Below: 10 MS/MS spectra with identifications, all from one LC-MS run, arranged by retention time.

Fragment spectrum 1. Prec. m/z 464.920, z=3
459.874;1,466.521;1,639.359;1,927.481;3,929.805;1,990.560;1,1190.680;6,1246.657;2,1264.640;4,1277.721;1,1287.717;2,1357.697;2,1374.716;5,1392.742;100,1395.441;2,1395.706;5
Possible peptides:
1. DSSLRGKQRMSK (prob. 0.90)
Modified residues: none
Chemical formula: C55H101N21O19S
Taxon: Homo sapiens
Precursor neutral mass: 1391.738 Da
Interpreted peaks:
990.56  y8
1190.68  y10
1277.72  y11
639.36  y11^2
1246.66  b11
1392.74  precursor

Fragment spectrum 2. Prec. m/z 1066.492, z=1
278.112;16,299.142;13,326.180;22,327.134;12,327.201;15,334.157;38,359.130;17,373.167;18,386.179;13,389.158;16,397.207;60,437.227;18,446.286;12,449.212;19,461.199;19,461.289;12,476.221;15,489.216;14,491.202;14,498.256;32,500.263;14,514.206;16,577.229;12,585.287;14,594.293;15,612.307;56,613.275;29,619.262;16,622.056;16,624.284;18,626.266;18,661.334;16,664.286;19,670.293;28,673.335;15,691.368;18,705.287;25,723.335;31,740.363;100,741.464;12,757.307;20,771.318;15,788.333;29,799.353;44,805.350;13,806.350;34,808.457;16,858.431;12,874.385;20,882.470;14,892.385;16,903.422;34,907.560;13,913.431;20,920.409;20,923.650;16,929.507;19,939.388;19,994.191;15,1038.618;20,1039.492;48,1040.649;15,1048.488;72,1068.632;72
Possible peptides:
1. YYQGGTYSK (prob. 0.99)
Modified residues: none
Chemical formula: C49H67N11O16
Taxon: Homo sapiens
Precursor neutral mass: 1065.485 Da
Interpreted peaks:
397.21  y3
498.26  y4
612.31  y6
740.36  y7
903.42  y8
327.13  b2
670.29  b6
920.41  b8
594.29  y6-H2O
723.34  y7-NH3
299.14  a2
892.39  a8
1048.49  precursor-H2O

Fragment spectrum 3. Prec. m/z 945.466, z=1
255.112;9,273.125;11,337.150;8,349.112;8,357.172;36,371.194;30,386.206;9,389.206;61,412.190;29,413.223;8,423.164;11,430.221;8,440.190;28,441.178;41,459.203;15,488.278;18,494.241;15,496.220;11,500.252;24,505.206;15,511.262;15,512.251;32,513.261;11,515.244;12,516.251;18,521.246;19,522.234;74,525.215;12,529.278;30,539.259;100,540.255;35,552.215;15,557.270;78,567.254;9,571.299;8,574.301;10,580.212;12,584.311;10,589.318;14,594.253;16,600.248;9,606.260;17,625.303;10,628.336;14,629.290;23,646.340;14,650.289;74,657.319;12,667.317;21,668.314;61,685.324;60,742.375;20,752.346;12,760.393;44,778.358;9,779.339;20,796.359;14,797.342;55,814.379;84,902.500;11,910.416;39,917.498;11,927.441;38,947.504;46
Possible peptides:
1. GQNGTVQEI (prob. 0.99)
Modified residues: none
Chemical formula: C38H64N12O16
Taxon: Homo sapiens
Precursor neutral mass: 944.459 Da
Interpreted peaks:
389.21  y3
488.28  y4
589.32  y5
646.34  y6
760.39  y7
557.27  b6
685.32  b7
814.38  b8
371.19  y3-H2O
571.30  y5-H2O
628.34  y6-H2O
742.38  y7-H2O
440.19  b5-H2O
441.18  b5-NH3
539.26  b6-H2O
540.26  b6-NH3
667.32  b7-H2O
668.31  b7-NH3
796.36  b8-H2O
797.34  b8-NH3
529.28  a6
927.44  precursor-H2O
255.11  internal NGT-H2O
273.13  internal NGT
386.21  internal GTVQ

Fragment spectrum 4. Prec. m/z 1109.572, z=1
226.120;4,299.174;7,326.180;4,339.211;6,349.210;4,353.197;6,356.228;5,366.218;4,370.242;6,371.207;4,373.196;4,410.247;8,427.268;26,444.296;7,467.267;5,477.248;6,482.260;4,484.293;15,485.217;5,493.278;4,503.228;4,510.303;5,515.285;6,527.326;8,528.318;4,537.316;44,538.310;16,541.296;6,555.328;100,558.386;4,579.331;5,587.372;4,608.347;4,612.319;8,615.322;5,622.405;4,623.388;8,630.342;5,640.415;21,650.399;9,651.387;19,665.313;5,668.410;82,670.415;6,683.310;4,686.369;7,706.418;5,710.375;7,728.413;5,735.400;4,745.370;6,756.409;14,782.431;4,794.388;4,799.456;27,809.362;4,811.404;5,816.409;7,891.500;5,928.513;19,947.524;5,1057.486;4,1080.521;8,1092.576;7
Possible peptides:
1. ALNKQIMEY (prob. 0.99)
Modified residues: none
Chemical formula: C49H80N12O15S
Taxon: Homo sapiens
Precursor neutral mass: 1108.565 Da
Interpreted peaks:
683.31  y5
811.40  y6
299.17  b3
427.27  b4
555.33  b5
668.41  b6
799.46  b7
928.51  b8
794.39  y6-NH3
410.25  b4-NH3
537.32  b5-H2O
538.31  b5-NH3
650.40  b6-H2O
651.39  b6-NH3
782.43  b7-NH3
527.33  a5
640.42  a6
356.23  internal LNK
370.24  internal KQI
371.21  internal NKQ
373.20  internal QIM
484.29  internal LNKQ

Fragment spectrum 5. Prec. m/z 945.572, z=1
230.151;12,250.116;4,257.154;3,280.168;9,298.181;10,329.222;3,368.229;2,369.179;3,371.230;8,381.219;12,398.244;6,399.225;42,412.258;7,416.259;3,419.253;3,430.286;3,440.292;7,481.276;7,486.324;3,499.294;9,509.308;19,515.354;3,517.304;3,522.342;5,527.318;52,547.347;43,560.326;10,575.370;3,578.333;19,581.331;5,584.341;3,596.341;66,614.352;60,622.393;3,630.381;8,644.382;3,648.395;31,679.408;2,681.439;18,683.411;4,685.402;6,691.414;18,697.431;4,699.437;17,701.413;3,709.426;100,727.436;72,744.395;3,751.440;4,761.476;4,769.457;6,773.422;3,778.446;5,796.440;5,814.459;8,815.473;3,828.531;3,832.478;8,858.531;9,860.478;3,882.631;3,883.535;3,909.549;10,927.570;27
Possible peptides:
1. SPLTKSISL (prob. 0.99)
Modified residues: none
Chemical formula: C42H76N10O14
Taxon: Homo sapiens
Precursor neutral mass: 944.565 Da
Interpreted peaks:
419.25  y4
547.35  y5
648.40  y6
761.48  y7
858.53  y8
298.18  b3
399.23  b4
527.32  b5
614.35  b6
727.44  b7
814.46  b8
630.38  y6-H2O
381.22  b4-H2O
509.31  b5-H2O
596.34  b6-H2O
709.43  b7-H2O
371.23  a4
699.44  a7
230.15  internal TK
329.22  internal KSI
440.29  internal PLTK
815.47  b8+i

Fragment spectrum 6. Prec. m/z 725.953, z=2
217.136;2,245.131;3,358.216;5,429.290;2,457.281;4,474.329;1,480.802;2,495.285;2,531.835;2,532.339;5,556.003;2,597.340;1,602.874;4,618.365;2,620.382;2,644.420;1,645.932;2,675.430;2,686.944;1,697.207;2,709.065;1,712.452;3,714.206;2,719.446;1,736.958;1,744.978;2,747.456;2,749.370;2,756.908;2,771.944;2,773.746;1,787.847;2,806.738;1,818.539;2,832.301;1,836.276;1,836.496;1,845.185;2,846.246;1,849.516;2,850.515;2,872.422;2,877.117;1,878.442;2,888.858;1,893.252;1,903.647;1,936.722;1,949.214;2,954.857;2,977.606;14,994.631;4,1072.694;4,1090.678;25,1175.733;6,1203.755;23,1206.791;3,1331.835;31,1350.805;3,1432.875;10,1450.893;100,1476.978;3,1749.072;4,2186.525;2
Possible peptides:
1. PFLVVRHQLLKT (prob. 0.99)
Modified residues: none
Chemical formula: C69H115N19O15
Taxon: Homo sapiens
Precursor neutral mass: 1449.891 Da
Interpreted peaks:
474.33  y4
994.63  y8
1206.79  y10
245.13  b2
358.22  b3
457.28  b4
712.45  b6
849.52  b7
977.61  b8
1090.68  b9
1203.76  b10
1331.84  b11
1072.69  b9-H2O
217.14  a2
429.29  a4
1450.89  precursor

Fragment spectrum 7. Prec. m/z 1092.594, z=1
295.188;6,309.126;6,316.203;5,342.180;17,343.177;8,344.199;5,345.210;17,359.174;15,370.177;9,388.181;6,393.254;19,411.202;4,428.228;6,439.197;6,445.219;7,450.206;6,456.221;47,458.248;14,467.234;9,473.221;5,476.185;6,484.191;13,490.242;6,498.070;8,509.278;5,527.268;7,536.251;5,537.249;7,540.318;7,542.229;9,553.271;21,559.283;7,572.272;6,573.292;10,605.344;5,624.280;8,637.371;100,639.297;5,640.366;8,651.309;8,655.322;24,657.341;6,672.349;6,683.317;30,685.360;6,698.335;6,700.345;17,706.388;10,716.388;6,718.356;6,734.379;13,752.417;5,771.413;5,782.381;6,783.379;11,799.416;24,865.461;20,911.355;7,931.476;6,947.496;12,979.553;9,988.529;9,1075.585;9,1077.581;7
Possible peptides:
1. NINNPFVFK (prob. 0.99)
Modified residues: none
Chemical formula: C52H77N13O13
Taxon: Homo sapiens
Precursor neutral mass: 1091.587 Da
Interpreted peaks:
393.25  y3
540.32  y4
637.37  y5
865.46  y7
342.18  b3
456.22  b4
553.27  b5
700.35  b6
799.42  b7
734.38  y6-NH3
439.20  b4-NH3
536.25  b5-NH3
683.32  b6-NH3
782.38  b7-NH3
428.23  a4
672.35  a6
771.41  a7
344.20  internal PFV
359.17  internal NPF
458.25  internal NPFV
473.22  internal NNPF
343.18  b3+i

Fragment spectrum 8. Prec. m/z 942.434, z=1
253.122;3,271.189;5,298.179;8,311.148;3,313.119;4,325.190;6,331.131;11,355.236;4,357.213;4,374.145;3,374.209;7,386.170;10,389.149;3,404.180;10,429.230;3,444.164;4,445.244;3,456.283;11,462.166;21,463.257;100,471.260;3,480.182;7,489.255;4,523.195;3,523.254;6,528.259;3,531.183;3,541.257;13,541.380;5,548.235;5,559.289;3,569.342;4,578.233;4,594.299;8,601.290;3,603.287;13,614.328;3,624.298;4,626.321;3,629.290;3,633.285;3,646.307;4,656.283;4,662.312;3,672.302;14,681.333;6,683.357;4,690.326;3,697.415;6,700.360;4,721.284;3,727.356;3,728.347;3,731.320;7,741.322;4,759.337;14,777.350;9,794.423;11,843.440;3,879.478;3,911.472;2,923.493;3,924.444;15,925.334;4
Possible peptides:
1. SSSSMPLSF (prob. 0.99)
Modified residues: none
Chemical formula: C40H63N9O15S
Taxon: Homo sapiens
Precursor neutral mass: 941.427 Da
Interpreted peaks:
253.12  y2
463.26  y4
594.30  y5
681.33  y6
480.18  b5
690.33  b7
777.35  b8
445.24  y4-H2O
331.13  b4-H2O
462.17  b5-H2O
672.30  b7-H2O
759.34  b8-H2O
298.18  internal PLS

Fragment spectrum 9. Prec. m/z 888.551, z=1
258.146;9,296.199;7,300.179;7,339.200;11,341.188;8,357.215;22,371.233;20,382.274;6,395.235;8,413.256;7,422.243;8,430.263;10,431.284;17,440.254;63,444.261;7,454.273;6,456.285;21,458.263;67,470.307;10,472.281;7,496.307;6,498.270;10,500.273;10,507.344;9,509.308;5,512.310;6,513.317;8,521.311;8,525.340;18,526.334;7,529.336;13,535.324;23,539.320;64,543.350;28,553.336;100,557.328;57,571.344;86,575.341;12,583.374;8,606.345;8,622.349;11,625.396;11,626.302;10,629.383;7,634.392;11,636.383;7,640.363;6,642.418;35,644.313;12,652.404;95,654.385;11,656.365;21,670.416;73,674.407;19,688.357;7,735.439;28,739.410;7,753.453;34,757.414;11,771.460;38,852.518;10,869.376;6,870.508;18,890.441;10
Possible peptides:
1. ITVGSLVTV (prob. 0.95)
Modified residues: none
Chemical formula: C40H73N9O13
Taxon: Homo sapiens
Precursor neutral mass: 887.544 Da
Interpreted peaks:
431.28  y4
575.34  y6
674.41  y7
371.23  b4
458.26  b5
571.34  b6
670.42  b7
771.46  b8
557.33  y6-H2O
440.25  b5-H2O
553.34  b6-H2O
652.40  b7-H2O
753.45  b8-H2O
430.26  a5
543.35  a6
642.42  a7
258.15  internal TVG
357.22  internal VGSL

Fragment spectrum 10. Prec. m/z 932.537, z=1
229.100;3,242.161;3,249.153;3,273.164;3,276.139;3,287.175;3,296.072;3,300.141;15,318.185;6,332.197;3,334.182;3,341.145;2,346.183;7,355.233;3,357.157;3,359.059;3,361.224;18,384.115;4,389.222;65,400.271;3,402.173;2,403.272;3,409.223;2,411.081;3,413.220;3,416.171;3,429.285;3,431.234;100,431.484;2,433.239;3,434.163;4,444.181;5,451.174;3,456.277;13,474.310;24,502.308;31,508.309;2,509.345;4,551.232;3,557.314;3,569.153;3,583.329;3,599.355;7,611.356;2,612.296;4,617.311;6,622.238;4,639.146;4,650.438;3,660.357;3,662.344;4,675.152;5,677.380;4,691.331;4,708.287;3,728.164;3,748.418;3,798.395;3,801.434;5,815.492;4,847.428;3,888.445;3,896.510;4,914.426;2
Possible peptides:
1. ALFGIPMAL (prob. 0.99)
Modified residues: none
Chemical formula: C45H73N9O10S
Taxon: Homo sapiens
Precursor neutral mass: 931.530 Da
Interpreted peaks:
334.18  y3
431.23  y4
748.42  y7
332.20  b3
389.22  b4
502.31  b5
599.36  b6
801.43  b8
413.22  y4-H2O
361.22  a4
474.31  a5
229.10  internal PM
300.14  internal PMA
318.19  internal LFG

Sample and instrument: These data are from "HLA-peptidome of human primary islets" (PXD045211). The material is from Homo sapiens. Experimental condition: material: pancreatic islets; clinical group: non-diabetic donor; treatment: none (untreated); extract: HLA class I-bound peptides (W6/32 immunoprecipitation). The peptides under study were measured in the absence of a protease digestion step. Acquired on timsTOF SCP.